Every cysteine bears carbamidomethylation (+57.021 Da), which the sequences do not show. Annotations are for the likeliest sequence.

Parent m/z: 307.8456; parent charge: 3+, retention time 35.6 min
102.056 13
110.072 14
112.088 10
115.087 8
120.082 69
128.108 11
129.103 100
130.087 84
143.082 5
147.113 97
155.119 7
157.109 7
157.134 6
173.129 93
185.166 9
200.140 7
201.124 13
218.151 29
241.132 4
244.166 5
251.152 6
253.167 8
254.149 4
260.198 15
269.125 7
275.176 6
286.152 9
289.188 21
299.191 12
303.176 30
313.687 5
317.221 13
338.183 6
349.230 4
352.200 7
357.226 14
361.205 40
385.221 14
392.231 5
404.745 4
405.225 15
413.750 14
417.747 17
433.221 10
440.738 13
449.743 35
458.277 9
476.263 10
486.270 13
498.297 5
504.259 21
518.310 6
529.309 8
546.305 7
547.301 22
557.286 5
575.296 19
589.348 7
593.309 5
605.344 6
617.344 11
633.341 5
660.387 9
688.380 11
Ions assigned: 147.113 y1, 218.151 y2, 289.188 y3, 361.205 y6(2+), 417.747 y7(2+), 201.124 b2, 357.226 b3, 486.270 b4, 633.341 b5, 129.103 y1-H2O, 130.087 y1-NH3, 200.140 y2-H2O, 352.200 y6-H2O(2+), 173.129 a2, 458.277 a4, 605.344 a5, 115.087 int(AA-CO), 143.082 int(AA), 286.152 int(RE), 433.221 int(REF), 504.259 int(REFA), 546.305 int(IREF), 102.056 imm. E, 112.088 imm. R-NH3, 120.082 imm. F
Likeliest peptide: SIREFAAK
Match confidence: 0.99
Modified residues: none; Chemical formula: C41H68N12O12; Theoretical neutral mass: 920.5080 Da; Share of listed intensity explained: 64%; Organism: Homo sapiens

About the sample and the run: Organism: Homo sapiens. Experimental condition: method: Q Exactive, LC-MS/MS. Proteins were proteolysed with trypsin. Fragmentation by HCD.